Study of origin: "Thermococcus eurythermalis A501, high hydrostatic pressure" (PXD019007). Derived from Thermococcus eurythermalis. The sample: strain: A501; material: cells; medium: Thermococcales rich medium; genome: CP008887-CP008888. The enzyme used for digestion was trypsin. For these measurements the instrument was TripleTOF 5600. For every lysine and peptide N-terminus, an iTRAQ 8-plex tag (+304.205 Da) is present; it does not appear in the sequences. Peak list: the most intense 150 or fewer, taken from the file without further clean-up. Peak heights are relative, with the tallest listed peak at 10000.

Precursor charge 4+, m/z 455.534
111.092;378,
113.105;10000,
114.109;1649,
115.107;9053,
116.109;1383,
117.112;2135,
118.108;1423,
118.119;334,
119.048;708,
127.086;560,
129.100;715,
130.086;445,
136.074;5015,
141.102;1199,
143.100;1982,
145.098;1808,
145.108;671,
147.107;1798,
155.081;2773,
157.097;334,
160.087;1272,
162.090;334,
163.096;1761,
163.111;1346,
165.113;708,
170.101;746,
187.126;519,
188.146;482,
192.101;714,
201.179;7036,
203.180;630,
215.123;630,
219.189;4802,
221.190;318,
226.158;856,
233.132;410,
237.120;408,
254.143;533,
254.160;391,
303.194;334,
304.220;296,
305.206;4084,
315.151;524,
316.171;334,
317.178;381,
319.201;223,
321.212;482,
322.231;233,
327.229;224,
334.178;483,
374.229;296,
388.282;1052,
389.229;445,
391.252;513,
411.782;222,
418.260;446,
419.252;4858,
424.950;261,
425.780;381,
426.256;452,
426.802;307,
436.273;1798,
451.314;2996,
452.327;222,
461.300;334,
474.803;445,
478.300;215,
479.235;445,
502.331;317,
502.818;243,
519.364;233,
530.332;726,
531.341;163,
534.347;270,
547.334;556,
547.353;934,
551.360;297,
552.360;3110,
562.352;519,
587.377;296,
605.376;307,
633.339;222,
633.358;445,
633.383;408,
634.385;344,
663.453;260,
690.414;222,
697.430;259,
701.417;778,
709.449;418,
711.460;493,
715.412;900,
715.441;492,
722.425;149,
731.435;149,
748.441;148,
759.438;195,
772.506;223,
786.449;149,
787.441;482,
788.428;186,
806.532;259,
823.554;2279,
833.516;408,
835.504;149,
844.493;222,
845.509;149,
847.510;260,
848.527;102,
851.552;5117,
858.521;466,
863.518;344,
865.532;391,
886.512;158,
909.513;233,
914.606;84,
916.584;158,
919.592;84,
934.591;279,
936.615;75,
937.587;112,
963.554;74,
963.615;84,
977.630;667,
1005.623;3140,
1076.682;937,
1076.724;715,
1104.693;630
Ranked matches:
1. NKPGVYTK (prob. 99%)
Elemental formula: C62[13C]21H139N20[15N]3O21; Monoisotopic mass: 1818.1131 Da; Intensity explained: 46%; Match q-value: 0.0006; Order not shown by the fragments: none
Matched peaks: y1 at 451.314 | y1++ at 226.158 | y2 at 552.360 | y3 at 715.412 | b1 at 419.252 | b2 at 851.552 | b3++ at 474.803 | b4 at 1005.623 | b5 at 1104.693 | y2-H2O at 534.347 | a1 at 391.252 | a2 at 823.554 | a4 at 977.630 | int(KPG) at 587.377 | Imm-Y at 136.074 | reporter ion at 113.105 | reporter ion at 114.109 | reporter ion at 115.107 | reporter ion at 116.109 | reporter ion at 117.112 | reporter ion at 118.108 | reporter ion at 118.119